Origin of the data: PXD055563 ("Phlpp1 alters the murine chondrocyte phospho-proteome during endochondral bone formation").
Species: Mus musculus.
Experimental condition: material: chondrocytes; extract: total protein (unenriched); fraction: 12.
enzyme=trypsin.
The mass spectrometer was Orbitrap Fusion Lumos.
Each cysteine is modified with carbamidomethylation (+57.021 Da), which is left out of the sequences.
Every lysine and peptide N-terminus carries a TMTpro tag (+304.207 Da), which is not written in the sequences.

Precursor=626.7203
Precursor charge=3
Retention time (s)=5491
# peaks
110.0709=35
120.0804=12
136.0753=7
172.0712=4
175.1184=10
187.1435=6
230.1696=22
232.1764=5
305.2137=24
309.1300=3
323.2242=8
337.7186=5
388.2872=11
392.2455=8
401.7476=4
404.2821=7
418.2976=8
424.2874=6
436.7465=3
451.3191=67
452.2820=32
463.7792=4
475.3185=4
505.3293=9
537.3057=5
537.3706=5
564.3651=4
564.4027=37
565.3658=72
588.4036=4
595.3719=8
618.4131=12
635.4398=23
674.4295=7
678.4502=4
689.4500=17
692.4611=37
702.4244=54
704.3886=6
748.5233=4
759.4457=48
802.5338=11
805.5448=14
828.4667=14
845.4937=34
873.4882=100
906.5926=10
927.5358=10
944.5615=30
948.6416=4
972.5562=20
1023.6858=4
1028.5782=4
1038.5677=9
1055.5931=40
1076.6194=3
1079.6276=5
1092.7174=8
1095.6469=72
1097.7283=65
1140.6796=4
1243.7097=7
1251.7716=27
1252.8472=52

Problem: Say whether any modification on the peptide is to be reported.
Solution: Modifications to report: none.

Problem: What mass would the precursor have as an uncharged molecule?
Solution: 1877.139 Da, which is the difference m/z − 1.00728 multiplied by 3.

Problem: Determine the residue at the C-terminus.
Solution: K (lysine).

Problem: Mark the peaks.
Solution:
451.3191 → y1
564.4027 → y2
635.4398 → y3
692.4611 → y4
805.5448 → y5
906.5926 → y6
452.2820 → b1
565.3658 → b2
702.4244 → b3
759.4457 → b4
873.4882 → b5
972.5562 → b6
537.3057 → b7^2
1243.7097 → b9
618.4131 → y3-17
1055.5931 → b7-18
424.2874 → a1
537.3706 → a2
674.4295 → a3
845.4937 → a5
944.5615 → a6
172.0712 → internal GN
309.1300 → internal HGN
110.0709 → immonium H
120.0804 → immonium F
305.2137 → tag ion

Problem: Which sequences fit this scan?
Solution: {"FLHGNVTLGALK": "very strong, 99%"}

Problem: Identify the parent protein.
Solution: Ubiquitin-like protein 3 (Ubl3, Q9Z2M6), residues 66 to 77.

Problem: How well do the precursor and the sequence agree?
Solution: With a calculated m/z of 626.7201, the error comes to +0.4 ppm.